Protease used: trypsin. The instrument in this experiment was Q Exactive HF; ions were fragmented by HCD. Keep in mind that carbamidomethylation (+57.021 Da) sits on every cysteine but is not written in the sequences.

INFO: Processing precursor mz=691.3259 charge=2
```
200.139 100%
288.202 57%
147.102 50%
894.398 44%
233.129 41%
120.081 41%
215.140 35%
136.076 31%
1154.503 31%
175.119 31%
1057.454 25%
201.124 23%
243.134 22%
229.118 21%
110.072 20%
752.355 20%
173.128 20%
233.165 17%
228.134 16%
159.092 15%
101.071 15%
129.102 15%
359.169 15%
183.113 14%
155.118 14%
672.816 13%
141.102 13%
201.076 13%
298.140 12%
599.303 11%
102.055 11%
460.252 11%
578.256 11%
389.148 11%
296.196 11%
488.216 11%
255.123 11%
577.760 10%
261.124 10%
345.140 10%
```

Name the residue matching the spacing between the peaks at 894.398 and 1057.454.
A gap of 163.056 fits tyrosine (Y), residue mass 163.063.

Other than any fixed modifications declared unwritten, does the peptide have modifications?
No, none to report.

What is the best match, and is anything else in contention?
NIPYGFDDGDLR (confidence 0.99)

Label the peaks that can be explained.
  175.12 y_1 +R
  288.20 y_2 +L
  460.25 y_4 +GD
  894.40 y_8
  1057.45 y_9 +Y
  1154.50 y_10 +P
  577.76 y_10(2+)
  228.13 b_2 +NI
  200.14 a_2
  201.12 internal-DL-CO
  229.12 internal-DL
  233.13 internal-PY-CO
  261.12 internal-PY
  120.08 immonium F
  136.08 immonium Y